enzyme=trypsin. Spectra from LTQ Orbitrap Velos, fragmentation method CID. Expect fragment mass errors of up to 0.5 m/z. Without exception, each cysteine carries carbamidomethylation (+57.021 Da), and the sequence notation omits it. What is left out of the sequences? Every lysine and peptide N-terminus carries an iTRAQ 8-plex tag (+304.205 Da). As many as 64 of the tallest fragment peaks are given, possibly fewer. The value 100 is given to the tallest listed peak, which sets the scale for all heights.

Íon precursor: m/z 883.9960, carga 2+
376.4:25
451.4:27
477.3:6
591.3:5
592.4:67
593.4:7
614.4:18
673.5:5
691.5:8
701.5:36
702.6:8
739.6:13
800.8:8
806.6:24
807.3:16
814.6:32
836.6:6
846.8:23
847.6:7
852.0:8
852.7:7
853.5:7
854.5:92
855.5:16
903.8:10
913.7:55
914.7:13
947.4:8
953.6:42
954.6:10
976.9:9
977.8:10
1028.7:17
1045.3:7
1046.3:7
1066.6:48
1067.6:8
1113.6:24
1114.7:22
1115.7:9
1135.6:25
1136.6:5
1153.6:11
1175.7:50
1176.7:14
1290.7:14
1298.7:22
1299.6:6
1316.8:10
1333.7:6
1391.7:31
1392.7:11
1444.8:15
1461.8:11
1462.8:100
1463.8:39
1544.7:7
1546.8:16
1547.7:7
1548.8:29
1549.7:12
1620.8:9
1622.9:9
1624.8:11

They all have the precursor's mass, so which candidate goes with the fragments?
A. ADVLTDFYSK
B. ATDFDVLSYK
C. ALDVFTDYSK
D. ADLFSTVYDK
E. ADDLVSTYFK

It's B: ATDFDVLSYK. A count of matched b and y ions gives 6 for A, 18 for B, 6 for C, 4 for D and 4 for E.

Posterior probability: 90%
Fragment annotation:
- 376.4: b1
- 451.4: y1
- 477.3: b2
- 592.4: b3
- 593.4: b3 isotope
- 614.4: y2
- 701.5: y3
- 702.6: y3 isotope
- 739.6: b4
- 814.6: y4
- 836.6: b5-18
- 854.5: b5
- 855.5: b5 isotope
- 913.7: y5
- 914.7: y5 isotope
- 953.6: b6
- 954.6: b6 isotope
- 1028.7: y6
- 1066.6: b7
- 1067.6: b7 isotope
- 1135.6: b8-18
- 1136.6: b8-18 isotope
- 1153.6: b8
- 1175.7: y7
- 1176.7: y7 isotope
- 1290.7: y8
- 1298.7: b9-18
- 1299.6: b9-18 isotope
- 1316.8: b9
- 1391.7: y9
- 1392.7: y9 isotope